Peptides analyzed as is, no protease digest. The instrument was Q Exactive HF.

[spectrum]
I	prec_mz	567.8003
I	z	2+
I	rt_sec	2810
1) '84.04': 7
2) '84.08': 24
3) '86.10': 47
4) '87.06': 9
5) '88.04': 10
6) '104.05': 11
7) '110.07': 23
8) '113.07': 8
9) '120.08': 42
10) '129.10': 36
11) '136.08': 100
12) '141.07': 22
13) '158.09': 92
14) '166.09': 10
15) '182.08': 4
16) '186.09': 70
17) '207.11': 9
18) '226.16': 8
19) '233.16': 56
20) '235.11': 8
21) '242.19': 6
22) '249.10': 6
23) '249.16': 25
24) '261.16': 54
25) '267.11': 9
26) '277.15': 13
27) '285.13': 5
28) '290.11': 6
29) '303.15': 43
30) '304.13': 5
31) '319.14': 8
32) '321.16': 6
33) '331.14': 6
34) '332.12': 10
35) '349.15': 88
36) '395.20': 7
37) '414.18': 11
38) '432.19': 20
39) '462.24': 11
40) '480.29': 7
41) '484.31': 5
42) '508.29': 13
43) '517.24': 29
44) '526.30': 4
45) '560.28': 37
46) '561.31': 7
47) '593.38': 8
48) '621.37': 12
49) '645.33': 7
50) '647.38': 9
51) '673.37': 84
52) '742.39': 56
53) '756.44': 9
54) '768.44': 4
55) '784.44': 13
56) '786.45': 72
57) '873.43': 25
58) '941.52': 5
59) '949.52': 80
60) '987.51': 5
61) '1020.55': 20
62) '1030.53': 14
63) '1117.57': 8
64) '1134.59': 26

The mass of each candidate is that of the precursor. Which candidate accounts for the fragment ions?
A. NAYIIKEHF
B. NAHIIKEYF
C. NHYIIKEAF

NAYIIKEHF, choice A.

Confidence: confident, 99%
Peak identities: y1 166.09 | y2 303.15 | y3 432.19 | y4 560.28 | y5 673.37 | y6 786.45 | y7 949.52 | y8 1020.55 | b2 186.09 | b3 349.15 | b4 462.24 | y2-H2O 285.13 | y3-H2O 414.18 | y6-H2O 768.44 | b3-H2O 331.14 | b3-NH3 332.12 | a1 87.06 | a2 158.09 | a3 321.16 | precursor 1134.59 | int. AY-CO 207.11 | int. AY 235.11 | int. IK 242.19 | int. EH-H2O 249.10 | int. YI-CO 249.16 | int. EH 267.11 | int. YI 277.15 | int. KEH 395.20 | int. IIKE 484.31 | int. IKEH 508.29 | imm E-H2O 84.04 | imm K-NH3 84.08 | imm L/I 86.10 | imm H 110.07 | imm F 120.08 | imm Y 136.08
Probable second peptide in the scan: FLMPKPTHY, 2+, precursor 567.29. Ions: y1 182.08 | b2 261.16 | y2 319.14 | y4 517.24 | y5 645.33 | y6 742.39 | y7 873.43